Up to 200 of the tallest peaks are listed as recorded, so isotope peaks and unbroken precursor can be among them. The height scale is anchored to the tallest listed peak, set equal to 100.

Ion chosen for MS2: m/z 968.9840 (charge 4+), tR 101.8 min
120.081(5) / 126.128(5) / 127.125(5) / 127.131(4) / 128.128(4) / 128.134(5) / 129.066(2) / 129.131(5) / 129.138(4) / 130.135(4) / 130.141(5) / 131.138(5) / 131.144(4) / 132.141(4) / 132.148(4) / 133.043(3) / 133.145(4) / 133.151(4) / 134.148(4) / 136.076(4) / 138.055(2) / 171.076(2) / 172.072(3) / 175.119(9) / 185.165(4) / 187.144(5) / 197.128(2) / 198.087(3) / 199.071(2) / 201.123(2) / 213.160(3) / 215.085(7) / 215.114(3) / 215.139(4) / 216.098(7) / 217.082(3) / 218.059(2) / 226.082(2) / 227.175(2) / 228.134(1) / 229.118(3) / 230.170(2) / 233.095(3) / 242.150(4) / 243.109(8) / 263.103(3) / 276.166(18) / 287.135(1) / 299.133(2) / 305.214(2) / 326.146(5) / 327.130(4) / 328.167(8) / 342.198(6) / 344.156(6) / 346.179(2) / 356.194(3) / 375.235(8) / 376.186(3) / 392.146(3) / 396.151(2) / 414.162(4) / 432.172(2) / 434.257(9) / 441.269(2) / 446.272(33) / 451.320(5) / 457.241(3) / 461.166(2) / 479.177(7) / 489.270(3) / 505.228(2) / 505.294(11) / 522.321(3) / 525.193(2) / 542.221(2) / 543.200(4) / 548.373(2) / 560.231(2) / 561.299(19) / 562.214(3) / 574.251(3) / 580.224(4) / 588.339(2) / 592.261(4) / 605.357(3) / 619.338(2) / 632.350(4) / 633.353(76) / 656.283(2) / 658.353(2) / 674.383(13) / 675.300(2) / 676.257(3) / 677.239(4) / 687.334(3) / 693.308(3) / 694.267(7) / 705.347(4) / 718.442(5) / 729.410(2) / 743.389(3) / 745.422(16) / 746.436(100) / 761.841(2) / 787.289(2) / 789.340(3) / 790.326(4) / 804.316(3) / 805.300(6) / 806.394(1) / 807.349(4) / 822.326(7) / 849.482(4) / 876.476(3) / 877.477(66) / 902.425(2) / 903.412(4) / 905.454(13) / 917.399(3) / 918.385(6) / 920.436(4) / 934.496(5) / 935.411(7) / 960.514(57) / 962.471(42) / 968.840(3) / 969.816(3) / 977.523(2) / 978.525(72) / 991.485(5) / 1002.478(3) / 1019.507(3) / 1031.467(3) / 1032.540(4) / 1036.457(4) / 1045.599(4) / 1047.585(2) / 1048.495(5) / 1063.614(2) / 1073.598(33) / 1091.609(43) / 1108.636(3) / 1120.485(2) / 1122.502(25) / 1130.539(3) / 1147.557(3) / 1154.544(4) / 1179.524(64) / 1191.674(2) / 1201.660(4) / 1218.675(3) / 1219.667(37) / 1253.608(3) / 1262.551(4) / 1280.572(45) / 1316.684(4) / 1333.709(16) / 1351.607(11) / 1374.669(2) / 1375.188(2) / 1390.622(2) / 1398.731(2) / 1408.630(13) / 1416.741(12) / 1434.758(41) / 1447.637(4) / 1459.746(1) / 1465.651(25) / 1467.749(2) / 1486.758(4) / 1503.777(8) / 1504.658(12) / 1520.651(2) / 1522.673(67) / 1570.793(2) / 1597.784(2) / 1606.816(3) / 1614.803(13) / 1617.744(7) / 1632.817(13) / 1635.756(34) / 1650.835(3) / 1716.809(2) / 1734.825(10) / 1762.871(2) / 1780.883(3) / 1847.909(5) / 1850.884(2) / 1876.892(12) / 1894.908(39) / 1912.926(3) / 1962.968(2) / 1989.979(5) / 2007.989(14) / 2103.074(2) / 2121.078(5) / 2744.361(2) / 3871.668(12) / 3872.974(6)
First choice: [TMTpro]-EAQLMTLQNTSEFDILVIGGGATGC[Carbamidomethyl]GC[Carbamidomethyl]ALDAVTR (very strong)
Modified residues: a TMTpro tag on the N-terminus, carbamidomethylation on C25 and carbamidomethylation on C27 | Molecular formula: C157[13C]7H271N43[15N]2O56S3 | Calculated monoisotopic mass: 3871.9079 Da | Precursor error: -0.3 ppm | Explained intensity: 82% | Source protein: Glycerol-3-phosphate dehydrogenase, mitochondrial (Gpd2, P35571) | Species: Rattus norvegicus | Order taken from the database: S11-E12, F13-D14
Peaks accounted for: 175.119 -> y1 +R, 276.166 -> y2 +T, 375.235 -> y3 +V, 446.272 -> y4 +A, 561.299 -> y5 +D, 674.383 -> y6 +L, 745.422 -> y7 +A, 905.454 -> y8 +C[Carbamidomethyl], 962.471 -> y9 +G, 1122.502 -> y10 +C[Carbamidomethyl], 1179.524 -> y11 +G, 1280.572 -> y12 +T, 1351.607 -> y13 +A, 1408.630 -> y14 +G, 1465.651 -> y15 +G, 1522.673 -> y16 +G, 761.841 -> y16²⁺, 1635.756 -> y17 +I, 1734.825 -> y18 +V, 1847.909 -> y19 +L, 434.257 -> b1 +[TMTpro]-E, 505.294 -> b2 +A, 633.353 -> b3 +Q, 746.436 -> b4 +L, 877.477 -> b5 +M, 978.525 -> b6 +T, 1091.609 -> b7 +L, 1219.667 -> b8 +Q, 1333.709 -> b9 +N, 1434.758 -> b10 +T, 1650.835 -> b12 +SE, 1912.926 -> b14 +FD, 1262.551 -> y12-H2O, 1390.622 -> y14-H2O, 1447.637 -> y15-H2O, 1504.658 -> y16-H2O, 1617.744 -> y17-H2O, 1716.809 -> y18-H2O, 729.410 -> b4-NH3, 960.514 -> b6-H2O, 1073.598 -> b7-H2O, 1201.660 -> b8-H2O, 1316.684 -> b9-NH3, 1416.741 -> b10-H2O, 1503.777 -> b11-H2O, 1632.817 -> b12-H2O, 1780.883 -> b13-NH3, 1894.908 -> b14-H2O, 2007.989 -> b15-H2O, 2121.078 -> b16-H2O, 605.357 -> a3, 718.442 -> a4, 849.482 -> a5, 1063.614 -> a7, 1191.674 -> a8, 129.066 -> int. GA, 172.072 -> int. GGG, 185.165 -> int. LV-CO, 187.144 -> int. TL-CO, 197.128 -> int. TL-H2O, 198.087 -> int. NT-H2O, 199.071 -> int. SE-H2O, 201.123 -> int. VT, 213.160 -> int. LV, 215.085 -> int. MT-H2O, 215.114 -> int. QN-CO, 215.139 -> int. TL, 216.098 -> int. NT, 217.082 -> int. SE, 218.059 -> int. GC[Carbamidomethyl], 227.175 -> int. IL, 228.134 -> int. IGG, 229.118 -> int. DI, 233.095 -> int. MT, 242.150 -> int. QL, 243.109 -> int. QN, 263.103 -> int. FD, 287.135 -> int. GGAT, 326.146 -> int. QNT-H2O, 328.167 -> int. LMT-H2O, 344.156 -> int. QNT, 346.179 -> int. LMT, 356.194 -> int. LQN, 376.186 -> int. FDI, 392.146 -> int. EFD, 432.172 -> int. NTSE, 441.269 -> int. DILV, 457.241 -> int. TLQN, 479.177 -> int. SEFD, 489.270 -> int. FDIL, 505.228 -> int. EFDI, 120.081 -> imm F, 133.043 -> imm C(cam), 305.214 -> cleaved tag, 126.128 -> reporter ion, 127.125 -> reporter ion, 127.131 -> reporter ion, 128.128 -> reporter ion, 128.134 -> reporter ion, 129.131 -> reporter ion, 129.138 -> reporter ion, 130.135 -> reporter ion, 130.141 -> reporter ion, 131.138 -> reporter ion, 131.144 -> reporter ion, 132.141 -> reporter ion, 132.148 -> reporter ion, 133.145 -> reporter ion, 133.151 -> reporter ion, 134.148 -> reporter ion

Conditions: Species of origin: Rattus norvegicus. Conditions of this sample: material: hippocampus; time: young adult (8 weeks old at start); tmt mix: ethanol gavage and water gavage rats; fraction: 24. Cleaved with trypsin. Run on Q Exactive HF.